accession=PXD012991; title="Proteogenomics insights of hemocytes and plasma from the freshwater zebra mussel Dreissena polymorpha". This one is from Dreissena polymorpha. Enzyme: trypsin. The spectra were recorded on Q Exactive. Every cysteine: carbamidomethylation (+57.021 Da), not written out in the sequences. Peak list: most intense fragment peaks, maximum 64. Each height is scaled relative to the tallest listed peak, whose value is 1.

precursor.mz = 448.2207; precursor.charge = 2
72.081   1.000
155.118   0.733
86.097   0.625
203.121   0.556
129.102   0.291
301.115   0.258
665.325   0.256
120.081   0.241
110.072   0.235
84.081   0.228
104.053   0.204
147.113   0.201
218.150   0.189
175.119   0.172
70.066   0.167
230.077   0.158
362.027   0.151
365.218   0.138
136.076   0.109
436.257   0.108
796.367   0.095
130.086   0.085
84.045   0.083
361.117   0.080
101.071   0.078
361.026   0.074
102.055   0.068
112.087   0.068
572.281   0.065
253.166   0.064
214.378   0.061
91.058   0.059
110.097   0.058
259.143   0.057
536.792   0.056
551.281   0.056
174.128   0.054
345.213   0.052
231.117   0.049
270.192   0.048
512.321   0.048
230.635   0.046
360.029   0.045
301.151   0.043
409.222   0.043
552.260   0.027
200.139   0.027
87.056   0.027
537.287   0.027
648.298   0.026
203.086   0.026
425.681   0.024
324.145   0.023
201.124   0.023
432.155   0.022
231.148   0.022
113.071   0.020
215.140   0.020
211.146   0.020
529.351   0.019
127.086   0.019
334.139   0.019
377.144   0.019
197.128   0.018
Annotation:
ion	m/z
y1+	147.113
y2+	218.150
y3+	365.218
y4+	436.257
y5+	551.281
y6+	665.325
y7+	796.367
b2+	231.117
y1-H2O+	129.102
y1-NH3+	130.086
y2-H2O+	200.139
y2-NH3+	201.124
y6-NH3+	648.298
a2+	203.121
internal ND	230.077
internal NDA	301.115
internal DAF	334.139
internal MND	361.117
internal MNDA	432.155
Imm-V	72.081
Imm-K-NH3	84.081
Imm-N	87.056
Imm-M	104.053
Imm-F	120.081
Proposed sequence: VMNDAFAK
Match probability: 0.99
Competing matches: none
Molecular formula: C39H62N10O12S
Calculated mass: 894.4269 Da
Precursor mass error: -0.1 ppm
Bond coverage: 7 of 7
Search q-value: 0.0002
Protein match: alpha-mannosidase (DPMN_035724, A0A9D4M9P2)
Species: Dreissena polymorpha
Precursor neutral mass: 894.427 Da
Stretches of unproven order: none